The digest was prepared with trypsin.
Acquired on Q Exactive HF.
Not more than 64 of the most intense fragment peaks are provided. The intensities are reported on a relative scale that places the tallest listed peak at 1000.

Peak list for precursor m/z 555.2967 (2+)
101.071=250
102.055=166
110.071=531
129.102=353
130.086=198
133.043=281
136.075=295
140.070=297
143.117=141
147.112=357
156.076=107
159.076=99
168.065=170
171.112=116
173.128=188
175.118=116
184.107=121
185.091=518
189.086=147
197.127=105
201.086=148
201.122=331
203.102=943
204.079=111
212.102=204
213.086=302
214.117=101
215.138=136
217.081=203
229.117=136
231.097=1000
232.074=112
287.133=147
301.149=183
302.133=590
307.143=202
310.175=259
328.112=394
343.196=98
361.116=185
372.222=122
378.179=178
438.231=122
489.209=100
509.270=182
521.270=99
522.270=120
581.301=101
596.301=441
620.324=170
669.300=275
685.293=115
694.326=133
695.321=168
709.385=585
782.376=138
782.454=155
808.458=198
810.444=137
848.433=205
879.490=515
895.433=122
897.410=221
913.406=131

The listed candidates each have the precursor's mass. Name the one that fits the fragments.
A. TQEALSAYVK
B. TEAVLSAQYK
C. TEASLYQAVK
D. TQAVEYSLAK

It is B, TEAVLSAQYK.

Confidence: 0.99
Explained peaks: 147.112 (y1); 310.175 (y2); 438.231 (y3); 509.270 (y4); 596.301 (y5); 709.385 (y6); 808.458 (y7); 879.490 (y8); 231.097 (b2); 302.133 (b3); 129.102 (y1-H2O); 130.086 (y1-NH3); 213.086 (b2-H2O); 203.102 (a2); 287.133 (int(SAQ)); 101.071 (imm Q); 102.055 (imm E); 136.075 (imm Y)